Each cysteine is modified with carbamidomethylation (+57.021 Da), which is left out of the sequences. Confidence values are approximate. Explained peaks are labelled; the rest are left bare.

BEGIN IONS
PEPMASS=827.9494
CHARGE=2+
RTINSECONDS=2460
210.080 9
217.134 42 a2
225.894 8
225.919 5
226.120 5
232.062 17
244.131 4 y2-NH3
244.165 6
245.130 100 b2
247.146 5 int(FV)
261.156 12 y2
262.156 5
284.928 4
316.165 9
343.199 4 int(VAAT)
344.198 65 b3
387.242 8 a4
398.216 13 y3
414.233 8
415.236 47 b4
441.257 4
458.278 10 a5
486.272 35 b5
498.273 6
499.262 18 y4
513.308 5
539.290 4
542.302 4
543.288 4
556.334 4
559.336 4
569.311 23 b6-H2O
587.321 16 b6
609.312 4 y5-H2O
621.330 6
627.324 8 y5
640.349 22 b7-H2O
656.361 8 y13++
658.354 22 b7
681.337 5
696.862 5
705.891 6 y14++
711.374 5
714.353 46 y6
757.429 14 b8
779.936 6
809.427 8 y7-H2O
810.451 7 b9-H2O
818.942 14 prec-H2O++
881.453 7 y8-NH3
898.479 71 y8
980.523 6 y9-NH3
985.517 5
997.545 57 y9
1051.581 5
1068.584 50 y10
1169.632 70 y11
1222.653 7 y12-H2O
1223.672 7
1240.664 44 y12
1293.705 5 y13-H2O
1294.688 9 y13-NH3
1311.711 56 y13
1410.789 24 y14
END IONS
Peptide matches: {"PFVAATAVALSQTHNK": "99%"}
Mass error: +0.2 ppm; Intensity explained: 86%; Backbone bonds with an ion: 12 of 15; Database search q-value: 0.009; Specificity: one end was not made by the enzyme; Stretches of unproven order: P1-F2, A9-L10, N15-K16

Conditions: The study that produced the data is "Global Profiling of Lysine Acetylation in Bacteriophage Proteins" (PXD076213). The proteins were cleaved with trypsin. Instrument used: Q Exactive HF. Fragmentation used: HCD.